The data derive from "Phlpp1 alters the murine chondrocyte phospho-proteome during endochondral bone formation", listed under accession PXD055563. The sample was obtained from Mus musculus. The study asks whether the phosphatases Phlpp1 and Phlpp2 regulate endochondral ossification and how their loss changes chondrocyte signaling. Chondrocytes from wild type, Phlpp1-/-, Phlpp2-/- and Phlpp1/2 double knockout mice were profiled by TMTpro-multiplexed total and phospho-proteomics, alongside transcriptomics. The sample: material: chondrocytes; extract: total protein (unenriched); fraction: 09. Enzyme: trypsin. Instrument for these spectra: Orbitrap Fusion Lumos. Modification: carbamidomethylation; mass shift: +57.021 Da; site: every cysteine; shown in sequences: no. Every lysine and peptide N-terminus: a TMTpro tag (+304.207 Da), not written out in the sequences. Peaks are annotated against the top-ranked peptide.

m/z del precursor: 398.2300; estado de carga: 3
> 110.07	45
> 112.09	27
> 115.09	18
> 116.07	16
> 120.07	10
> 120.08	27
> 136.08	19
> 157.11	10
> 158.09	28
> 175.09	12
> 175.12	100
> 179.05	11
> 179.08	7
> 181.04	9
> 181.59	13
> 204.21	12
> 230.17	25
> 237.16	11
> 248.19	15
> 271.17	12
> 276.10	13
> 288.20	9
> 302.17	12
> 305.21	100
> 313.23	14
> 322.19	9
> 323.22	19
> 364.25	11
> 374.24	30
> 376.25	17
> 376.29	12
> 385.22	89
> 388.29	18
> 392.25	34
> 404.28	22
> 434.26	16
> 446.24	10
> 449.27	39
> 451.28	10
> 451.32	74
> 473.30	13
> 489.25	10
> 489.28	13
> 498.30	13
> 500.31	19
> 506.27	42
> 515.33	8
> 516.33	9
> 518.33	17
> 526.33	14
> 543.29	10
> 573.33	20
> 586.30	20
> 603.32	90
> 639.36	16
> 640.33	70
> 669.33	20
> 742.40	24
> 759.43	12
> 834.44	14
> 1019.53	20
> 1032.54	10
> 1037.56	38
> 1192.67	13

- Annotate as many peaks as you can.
  112.09: immonium R-NH3, 120.08: immonium F, 157.11: y1-H2O, 158.09: y1-NH3, 175.12: y1, 302.17: y5++, 305.21: intact tag, 322.19: y2, 434.26: b1, 489.25: y4-NH3, 506.27: y4, 573.33: b2-NH3, 586.30: y5-NH3, 603.32: y5, 742.40: y6-NH3, 759.43: y6, 1192.67: precursor

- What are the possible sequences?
  ERPPSFR
Est. probability: 0.98

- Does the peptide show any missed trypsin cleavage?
  No, none.